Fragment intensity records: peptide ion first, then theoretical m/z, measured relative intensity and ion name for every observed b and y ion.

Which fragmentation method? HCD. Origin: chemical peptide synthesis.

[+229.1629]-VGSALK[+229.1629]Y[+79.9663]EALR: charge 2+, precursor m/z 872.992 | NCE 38
175.119 100 y1+
288.203 17 y2+
329.239 66 b1+
359.240 49 y3+
386.260 25 b2+
473.292 25 b3+
488.283 9 y4+
544.329 27 b4+
657.413 19 b5+
693.875 22 b8++
708.876 24 y10++
729.394 34 b9++
731.312 12 y5+
785.936 29 b10++
1014.671 11 b6+
1088.570 12 y6+
1201.654 16 y7+
1359.724 19 y9+
1386.743 11 b8+
1416.745 44 y10+
1457.781 10 b9+
1570.865 23 b10+

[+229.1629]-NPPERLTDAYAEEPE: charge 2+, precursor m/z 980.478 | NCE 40
148.060 12 y1+
245.113 100 y2+
344.213 73 b1+
441.266 6 b2+
519.301 2 b7++
576.814 48 b8++
612.333 12 b9++
667.361 6 b4+
693.864 19 b10++
729.383 15 b11++
793.904 19 b12++
823.462 2 b5+
858.426 5 b13++
1152.621 16 b8+
1223.658 2 b9+
1293.596 1 y11+
1386.721 1 b10+
1457.759 1 b11+
1586.801 1 b12+
1616.744 2 y14+

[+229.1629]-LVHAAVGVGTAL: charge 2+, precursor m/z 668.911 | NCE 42
132.102 12 y1+
203.139 21 y2+
343.254 36 b1+
410.766 36 b6++
439.276 100 b7++
442.323 82 b2+
488.811 3 b8++
517.321 6 b9++
579.382 58 b3+
650.419 45 b4+
721.456 42 b5+
820.524 12 b6+
877.546 15 b7+